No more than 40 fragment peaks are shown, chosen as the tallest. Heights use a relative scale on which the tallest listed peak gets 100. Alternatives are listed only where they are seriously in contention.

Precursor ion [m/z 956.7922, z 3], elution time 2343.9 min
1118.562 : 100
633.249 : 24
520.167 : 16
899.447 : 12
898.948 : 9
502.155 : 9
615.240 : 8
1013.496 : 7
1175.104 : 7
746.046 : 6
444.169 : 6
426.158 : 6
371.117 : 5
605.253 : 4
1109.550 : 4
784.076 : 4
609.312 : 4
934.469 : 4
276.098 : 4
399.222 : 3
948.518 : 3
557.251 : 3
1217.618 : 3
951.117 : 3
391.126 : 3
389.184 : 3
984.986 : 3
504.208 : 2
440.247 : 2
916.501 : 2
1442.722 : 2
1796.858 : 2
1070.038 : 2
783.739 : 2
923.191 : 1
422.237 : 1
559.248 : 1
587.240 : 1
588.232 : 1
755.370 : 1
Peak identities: 948.52: y8 | 1217.62: y11 | 609.31: y11^2 | 1442.72: y14 | 898.95: y18^2 | 934.47: y19^2 | 984.99: y20^2 | 1013.50: y21^2 | 1070.04: y22^2 | 1118.56: y23^2 | 1175.10: y24^2 | 520.17: b5 | 633.25: b6 | 1109.55: y23-H2O^2 | 371.12: b4-H2O | 502.16: b5-H2O | 615.24: b6-H2O | 605.25: a6 | 951.12: prec-NH3^3 | 276.10: int(SGM) | 389.18: int(SGMI) | 391.13: int(DSGM) | 440.25: int(PLGTA) | 899.45: y18^2+i
Top candidate: EDSGMIPLGTAPGAEGPAPGDSQAVRPYK
Probability correct: 0.90
PTMs: none | Chemical formula: C123H194N34O43S | Calculated monoisotopic mass: 2867.3760 Da | Intensity explained: 85% | Bonds covered: 10 of 28 | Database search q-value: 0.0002 | Protein: Isoform 2 of Zinc finger protein 444 (ZNF444, Q8N0Y2-2) | Position in protein: 128-156 | Protein's organism: Homo sapiens | Neutral mass: 2867.355 Da | Order not shown by the fragments: E1-M5, P12-E15, G16-A18, P19-D21, S22-K29

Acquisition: Source species: Homo sapiens. Protein cleavage by trypsin. Which instrument? Q Exactive.